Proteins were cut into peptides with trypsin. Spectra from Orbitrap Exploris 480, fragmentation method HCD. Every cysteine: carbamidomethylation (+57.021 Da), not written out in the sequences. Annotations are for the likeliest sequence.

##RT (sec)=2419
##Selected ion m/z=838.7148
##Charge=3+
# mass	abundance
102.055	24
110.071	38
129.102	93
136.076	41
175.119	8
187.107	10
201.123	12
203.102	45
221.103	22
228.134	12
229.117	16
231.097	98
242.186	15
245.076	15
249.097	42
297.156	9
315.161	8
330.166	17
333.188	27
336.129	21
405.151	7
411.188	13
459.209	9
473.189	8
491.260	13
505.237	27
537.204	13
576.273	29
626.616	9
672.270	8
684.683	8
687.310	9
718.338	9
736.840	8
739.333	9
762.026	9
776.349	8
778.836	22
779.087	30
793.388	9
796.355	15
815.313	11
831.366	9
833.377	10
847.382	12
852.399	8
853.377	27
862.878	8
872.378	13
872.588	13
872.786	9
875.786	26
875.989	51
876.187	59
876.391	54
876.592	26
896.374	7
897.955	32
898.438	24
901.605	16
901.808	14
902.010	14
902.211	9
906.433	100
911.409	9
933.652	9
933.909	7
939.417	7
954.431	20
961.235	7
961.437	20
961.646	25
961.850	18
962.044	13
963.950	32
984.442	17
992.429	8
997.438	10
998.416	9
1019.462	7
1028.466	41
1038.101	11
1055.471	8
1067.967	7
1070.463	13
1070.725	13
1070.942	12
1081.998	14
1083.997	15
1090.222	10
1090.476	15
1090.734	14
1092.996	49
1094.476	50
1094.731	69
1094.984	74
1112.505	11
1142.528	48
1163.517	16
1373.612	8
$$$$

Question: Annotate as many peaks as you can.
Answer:
906.433: y14++
231.097: b2
1092.996: y17++
1142.528: y18++
203.102: a2
1028.466: y16++
110.071: imm H
963.950: y15++
102.055: imm E
330.166: b3
984.442: y7
1083.997: y17-H2O++
847.382: y6
459.209: b4
687.310: y10++
793.388: y12++
175.119: y1
1373.612: y10
736.840: y11++
473.189: VEED internal
1019.462: y16-H2O++

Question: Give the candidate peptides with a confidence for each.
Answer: TEVEEDPELVTCKHQCQQQR 0.99